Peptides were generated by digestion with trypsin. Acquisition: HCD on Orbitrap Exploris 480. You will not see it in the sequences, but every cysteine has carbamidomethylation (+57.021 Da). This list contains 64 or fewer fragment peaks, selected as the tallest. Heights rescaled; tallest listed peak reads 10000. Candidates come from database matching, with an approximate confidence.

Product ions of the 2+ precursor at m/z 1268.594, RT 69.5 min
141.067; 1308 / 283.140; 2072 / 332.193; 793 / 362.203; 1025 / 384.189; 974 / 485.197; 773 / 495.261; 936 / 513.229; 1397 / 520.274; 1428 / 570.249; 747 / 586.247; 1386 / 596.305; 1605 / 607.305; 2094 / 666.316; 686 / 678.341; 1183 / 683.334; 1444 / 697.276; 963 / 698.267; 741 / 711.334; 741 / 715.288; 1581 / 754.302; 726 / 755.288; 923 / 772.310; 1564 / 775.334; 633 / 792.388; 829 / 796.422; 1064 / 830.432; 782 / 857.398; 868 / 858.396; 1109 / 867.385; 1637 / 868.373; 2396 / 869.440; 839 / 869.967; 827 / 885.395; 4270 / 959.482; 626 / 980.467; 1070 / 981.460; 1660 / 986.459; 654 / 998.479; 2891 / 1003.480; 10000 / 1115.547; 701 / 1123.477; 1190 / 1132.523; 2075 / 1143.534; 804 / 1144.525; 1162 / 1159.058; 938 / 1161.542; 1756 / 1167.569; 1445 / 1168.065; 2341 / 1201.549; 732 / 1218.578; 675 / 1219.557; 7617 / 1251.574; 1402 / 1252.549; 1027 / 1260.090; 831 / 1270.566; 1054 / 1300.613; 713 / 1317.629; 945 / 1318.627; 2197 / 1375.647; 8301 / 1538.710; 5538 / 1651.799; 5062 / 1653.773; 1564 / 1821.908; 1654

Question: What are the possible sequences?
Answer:
1. SDPANTEGILYGVSEPNNASGTGSAK, probability 0.99

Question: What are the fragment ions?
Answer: PAN internal (283.140), y4 (362.203), PANT internal (384.189), b5 (485.197), PANTE internal (513.229), y6 (520.274), PANTEG internal (570.249), b6 (586.247), y7 (607.305), y8 (678.341), b7-18 (697.276), b7-17 (698.267), b7 (715.288), b8-18 (754.302), b8-17 (755.288), b8 (772.310), y9 (792.388), a9 (857.398), b9-18 (867.385), b9-17 (868.373), b9 (885.395), b10-18 (980.467), b10-17 (981.460), y11-17 (986.459), b10 (998.479), y11 (1003.480), y12 (1132.523), b11-18 (1143.534), b11-17 (1144.525), y24-17^2 (1159.058), b11 (1161.542), y24^2 (1167.569), y24^2+i (1168.065), b12-17 (1201.549), y13 (1219.557), p-17^2 (1260.090), b13-17 (1300.613), b13 (1317.629), y14 (1318.627), y15 (1375.647), y16 (1538.710), y17 (1651.799), y19 (1821.908)

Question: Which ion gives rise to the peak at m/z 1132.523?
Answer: The peak at m/z 1132.523 belongs to y12, i.e. the last 12 residues (EPNNASGTGSAK), charge 1+.